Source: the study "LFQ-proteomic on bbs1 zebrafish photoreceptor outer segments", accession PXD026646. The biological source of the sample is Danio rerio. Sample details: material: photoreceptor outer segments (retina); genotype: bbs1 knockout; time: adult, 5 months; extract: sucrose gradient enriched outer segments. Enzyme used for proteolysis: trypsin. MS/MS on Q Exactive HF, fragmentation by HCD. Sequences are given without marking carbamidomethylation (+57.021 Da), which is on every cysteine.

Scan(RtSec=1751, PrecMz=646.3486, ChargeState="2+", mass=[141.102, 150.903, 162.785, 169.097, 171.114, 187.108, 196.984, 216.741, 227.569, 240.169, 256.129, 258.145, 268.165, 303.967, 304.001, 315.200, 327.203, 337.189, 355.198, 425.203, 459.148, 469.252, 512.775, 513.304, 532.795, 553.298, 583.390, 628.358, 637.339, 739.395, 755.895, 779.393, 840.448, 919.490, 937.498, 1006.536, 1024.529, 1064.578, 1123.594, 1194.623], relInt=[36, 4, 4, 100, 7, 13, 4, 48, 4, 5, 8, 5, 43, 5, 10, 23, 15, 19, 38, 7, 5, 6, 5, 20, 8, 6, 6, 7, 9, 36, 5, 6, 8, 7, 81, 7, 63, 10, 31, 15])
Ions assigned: 141.102 [a2], 169.097 [b2], 171.114 [int AV], 187.108 [int VS], 240.169 [a3], 258.145 [int AVS], 268.165 [b3], 315.200 [y3], 327.203 [a4], 337.189 [b4-H2O], 355.198 [b4], 425.203 [int PTPE], 469.252 [y9++], 512.775 [y10++], 513.304 [y5], 553.298 [b6], 637.339 [precursor-H2O++], 739.395 [y7], 779.393 [b8], 840.448 [y8], 919.490 [y9-H2O], 937.498 [y9], 1006.536 [y10-H2O], 1024.529 [y10], 1123.594 [y11], 1194.623 [y12]
First choice: PAVSPTPEPTPAK
ID confidence: near certain, 99%
Precursor error: +0.5 ppm
Bonds covered: 8 of 12
From protein: Si:dkeyp-77h1.4 (si:dkeyp-77h1.4, A0ACD6B6G4)
Protein's organism: Danio rerio
Residues whose order the peaks leave open: P7-E8, P9-T10, P11-K13